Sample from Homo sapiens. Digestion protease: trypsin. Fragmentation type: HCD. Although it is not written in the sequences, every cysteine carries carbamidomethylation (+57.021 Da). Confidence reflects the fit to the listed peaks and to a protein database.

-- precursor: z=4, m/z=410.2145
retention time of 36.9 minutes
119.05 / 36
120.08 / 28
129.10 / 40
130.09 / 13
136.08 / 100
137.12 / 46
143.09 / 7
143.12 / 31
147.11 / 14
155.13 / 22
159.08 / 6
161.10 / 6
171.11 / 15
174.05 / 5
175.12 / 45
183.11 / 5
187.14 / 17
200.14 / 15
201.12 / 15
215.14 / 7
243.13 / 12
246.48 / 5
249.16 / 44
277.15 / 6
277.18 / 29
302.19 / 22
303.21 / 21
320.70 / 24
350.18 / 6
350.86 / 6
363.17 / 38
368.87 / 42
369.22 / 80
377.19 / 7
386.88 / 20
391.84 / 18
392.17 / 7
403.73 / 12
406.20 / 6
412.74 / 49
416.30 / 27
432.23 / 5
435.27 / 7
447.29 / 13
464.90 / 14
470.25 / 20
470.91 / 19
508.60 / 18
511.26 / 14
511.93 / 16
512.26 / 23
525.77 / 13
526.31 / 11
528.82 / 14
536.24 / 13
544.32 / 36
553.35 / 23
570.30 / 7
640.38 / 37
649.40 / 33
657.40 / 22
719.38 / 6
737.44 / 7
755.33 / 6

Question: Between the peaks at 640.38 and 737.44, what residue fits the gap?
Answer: The distance between the peaks is 97.06, which fits the residue mass of proline (P), 97.05.

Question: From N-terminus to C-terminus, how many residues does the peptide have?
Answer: Residues: 14.

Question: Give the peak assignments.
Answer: y1 +R 175.12, y2 +K 303.21, y3 +I 416.30, y4 +H 553.35, y4++ 277.18, y5 +S 640.38, y5++ 320.70, y6 +P 737.44, y6++ 369.22, y6+++ 246.48, y7++ +S 412.74, y8++ +D 470.25, y12+++ 470.91, y13+++ +L 508.60, b5 570.30, y7-H2O++ 403.73, y9-H2O++ 525.77, a2 200.14

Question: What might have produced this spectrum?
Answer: NLRGEEDSPSHIKR [99%]

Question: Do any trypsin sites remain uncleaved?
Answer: Missed cleavages: 2; C-terminal to R3 and K13.

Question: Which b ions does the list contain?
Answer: b5.

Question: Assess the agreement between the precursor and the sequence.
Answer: The calculated value is m/z 410.2143, and the resulting error is +0.5 ppm.